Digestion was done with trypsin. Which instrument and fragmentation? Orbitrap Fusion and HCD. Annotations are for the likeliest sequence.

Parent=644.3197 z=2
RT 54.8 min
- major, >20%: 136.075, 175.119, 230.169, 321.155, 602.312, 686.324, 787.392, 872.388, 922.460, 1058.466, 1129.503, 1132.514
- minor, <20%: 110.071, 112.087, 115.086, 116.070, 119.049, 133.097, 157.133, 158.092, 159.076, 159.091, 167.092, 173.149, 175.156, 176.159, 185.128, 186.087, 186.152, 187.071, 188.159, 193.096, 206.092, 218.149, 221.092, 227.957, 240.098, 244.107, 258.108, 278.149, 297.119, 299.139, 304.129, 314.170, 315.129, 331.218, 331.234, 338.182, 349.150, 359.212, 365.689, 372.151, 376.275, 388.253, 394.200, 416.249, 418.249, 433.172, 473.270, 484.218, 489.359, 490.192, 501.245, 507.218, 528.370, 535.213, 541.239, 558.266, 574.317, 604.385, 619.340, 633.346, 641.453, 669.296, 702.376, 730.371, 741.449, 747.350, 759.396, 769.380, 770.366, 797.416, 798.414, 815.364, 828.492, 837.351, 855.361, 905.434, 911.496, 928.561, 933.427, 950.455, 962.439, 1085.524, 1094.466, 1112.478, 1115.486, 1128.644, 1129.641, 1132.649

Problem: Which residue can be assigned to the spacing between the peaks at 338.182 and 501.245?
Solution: Between the peaks lies a gap of 163.063, matching tyrosine (Y), for which the residue mass is 163.063.

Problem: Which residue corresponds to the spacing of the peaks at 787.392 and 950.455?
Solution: Gap of 163.063 observed, consistent with residue mass 163.063 for tyrosine (Y).

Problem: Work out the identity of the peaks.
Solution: immonium R-NH3 112.09, immonium Y 136.08, y1-NH3 158.09, internal GE-CO 159.08, immonium W 159.09, y1 175.12, internal QG 186.09, internal GE 187.07, internal GY-CO 193.10, internal GY 221.09, tag ion 230.17, internal EQ-H2O 240.10, internal EQ 258.11, internal GEQ-H2O 297.12, internal GEQ 315.13, y2-NH3 321.16, y2 338.18, internal QGY 349.15, internal GEQG 372.15, a1 388.25, b1 416.25, b2 473.27, y3-NH3 484.22, y3 501.25, y4-NH3 541.24, y4 558.27, a3 574.32, b3 602.31, y5-NH3 669.30, y5 686.32, a4 702.38, b4 730.37, a5 759.40, b5-H2O 769.38, b5-NH3 770.37, b5 787.39, y6 815.36, y7-NH3 855.36, y7 872.39, a6 922.46, b6-NH3 933.43, b6 950.46

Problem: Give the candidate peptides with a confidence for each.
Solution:
1. (+229.16)-WGEQGYYR [99%]

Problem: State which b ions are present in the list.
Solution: b1, b2, b3, b4, b5 and b6.